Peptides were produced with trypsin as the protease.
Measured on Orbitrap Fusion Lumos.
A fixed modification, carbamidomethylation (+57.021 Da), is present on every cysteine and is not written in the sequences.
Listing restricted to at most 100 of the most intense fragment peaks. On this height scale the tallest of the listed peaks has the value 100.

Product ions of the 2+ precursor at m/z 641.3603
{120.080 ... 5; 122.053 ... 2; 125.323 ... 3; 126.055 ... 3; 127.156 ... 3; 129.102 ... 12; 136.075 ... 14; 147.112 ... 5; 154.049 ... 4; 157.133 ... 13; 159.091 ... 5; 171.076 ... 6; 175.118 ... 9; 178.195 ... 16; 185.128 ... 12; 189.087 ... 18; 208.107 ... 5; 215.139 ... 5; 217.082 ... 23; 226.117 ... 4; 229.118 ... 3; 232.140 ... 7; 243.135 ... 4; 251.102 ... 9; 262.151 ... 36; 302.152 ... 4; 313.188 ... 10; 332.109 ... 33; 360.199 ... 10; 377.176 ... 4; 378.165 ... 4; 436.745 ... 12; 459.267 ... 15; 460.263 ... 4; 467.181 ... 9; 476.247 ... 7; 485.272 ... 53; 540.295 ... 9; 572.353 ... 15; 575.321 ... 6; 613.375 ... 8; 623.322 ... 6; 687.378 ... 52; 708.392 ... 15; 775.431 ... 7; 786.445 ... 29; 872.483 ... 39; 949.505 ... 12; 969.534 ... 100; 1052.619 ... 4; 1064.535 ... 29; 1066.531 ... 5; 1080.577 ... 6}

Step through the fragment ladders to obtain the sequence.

The precursor ion at m/z 641.3603 carries charge 2+, so its neutral mass is 1280.706 Da.

y ions: C-terminus first, starting mass water plus a proton (19.018):
y1 175.118: +156.100 = R
y2 262.151: +87.033 = S
y3 377.176: +115.025 = D
y4 476.247: +99.071 = V
y5 575.321: +99.074 = V
y7 775.431: +200.110 = a gap that may be L/I + S, or T + V (this step gives no order)
y8 872.483: +97.052 = P
y9 969.534: +97.051 = P
Subtract the last y ion from the whole peptide (MH+): 312.18 = unidentified residues

b ladder, starting at 1.007 for a proton, read from the N-terminus:
b2 185.128: +184.121 = a gap that may be A + L/I (this step gives no order)
b3 313.188: +128.060 = Q

So far the sequence reads <184.121>QPP<200.110>VVDSR, with masses in place of the unread parts.

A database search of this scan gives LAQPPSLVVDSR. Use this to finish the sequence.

The gap of 184.121 is LA, calculated 184.121.
The gap of 200.110 is SL, calculated 200.116.
Calculated mass 1280.709 Da; observed 1280.706 Da.

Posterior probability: 99%
Peak assignments: {"y9": 969.534, "y9++": 485.272, "y8": 872.483, "y2": 262.151, "a2": 157.133, "y8++": 436.745, "b2": 185.128, "b3": 313.188, "y10-H2O++": 540.295, "y1": 175.118, "y4": 476.247, "y7": 775.431, "y5": 575.321, "y10-NH3": 1080.577, "y3": 377.176, "internal-QP": 226.117}